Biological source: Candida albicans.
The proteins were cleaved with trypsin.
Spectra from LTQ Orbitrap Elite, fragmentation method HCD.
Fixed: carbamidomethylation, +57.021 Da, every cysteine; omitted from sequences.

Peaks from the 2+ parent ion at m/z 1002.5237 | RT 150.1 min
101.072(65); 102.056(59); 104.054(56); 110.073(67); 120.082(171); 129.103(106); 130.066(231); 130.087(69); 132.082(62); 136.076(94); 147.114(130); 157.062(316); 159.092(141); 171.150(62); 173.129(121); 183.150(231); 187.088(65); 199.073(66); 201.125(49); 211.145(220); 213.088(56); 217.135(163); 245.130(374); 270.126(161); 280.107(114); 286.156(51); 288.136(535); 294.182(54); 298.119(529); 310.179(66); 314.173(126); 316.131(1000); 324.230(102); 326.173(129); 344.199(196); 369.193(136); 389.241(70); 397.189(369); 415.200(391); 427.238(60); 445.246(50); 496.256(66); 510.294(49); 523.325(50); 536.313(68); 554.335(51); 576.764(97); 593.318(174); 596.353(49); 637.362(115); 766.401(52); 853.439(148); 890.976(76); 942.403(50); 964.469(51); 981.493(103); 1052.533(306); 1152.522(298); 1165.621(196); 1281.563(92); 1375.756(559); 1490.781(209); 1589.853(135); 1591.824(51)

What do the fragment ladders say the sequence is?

A precursor at m/z 1002.5237 with charge 2+ means a neutral mass of 2003.033 Da.

y ladder from the C-terminus, baseline water + proton = 19.018:
y1 147.114: +128.096 = K
y3 389.241: +242.127 = tentatively E + L/I, or K + N, order unknown
y4 536.313: +147.072 = F
y5 637.362: +101.049 = T
y6 766.401: +129.039 = E
y7 853.439: +87.038 = S
y8 981.493: +128.054 = Q
y9 1052.533: +71.040 = A
y10 1165.621: +113.088 = L/I
y12 1375.756: +210.135 = tentatively L/I + P, order unknown
y13 1490.781: +115.025 = D
y14 1589.853: +99.072 = V
Difference between MH+ and the last y ion: 414.19 = a stretch of undetermined residues

Take a proton (1.007) as the start and read the b series from the N-terminus:
b2 316.131: +315.124 = tentatively E + W, order unknown
b3 415.200: +99.069 = V

The steps fix [315.124]VVD[210.135]LAQSETF[242.127]K, where a mass stands for residues that they leave open. Read L as L or I.

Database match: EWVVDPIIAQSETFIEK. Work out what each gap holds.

Gap 315.124 -> EW (315.122)
Gap 210.135 -> PI (210.137)
Gap 242.127 -> IE (242.127)
Peptide mass: 2003.025 Da (calculated).

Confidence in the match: 99%
Annotated peaks:
* 147.114 = y1+
* 389.241 = y3+
* 536.313 = y4+
* 637.362 = y5+
* 766.401 = y6+
* 853.439 = y7+
* 981.493 = y8+
* 1052.533 = y9+
* 1165.621 = y10+
* 1375.756 = y12+
* 1490.781 = y13+
* 1589.853 = y14+
* 316.131 = b2+
* 415.200 = b3+
* 129.103 = y1-H2O+
* 130.087 = y1-NH3+
* 964.469 = y8-NH3+
* 298.119 = b2-H2O+
* 397.189 = b3-H2O+
* 496.256 = b4-H2O+
* 102.056 = a1+
* 288.136 = a2+
* 183.150 = int(PI-CO)
* 211.145 = int(PI)
* 213.088 = int(DP)
* 286.156 = int(WV)
* 314.173 = int(VVD)
* 324.230 = int(PII)
* 326.173 = int(DPI)
* 523.325 = int(PIIAQ)
* 101.072 = immonium Q
* 120.082 = immonium F
* 159.092 = immonium W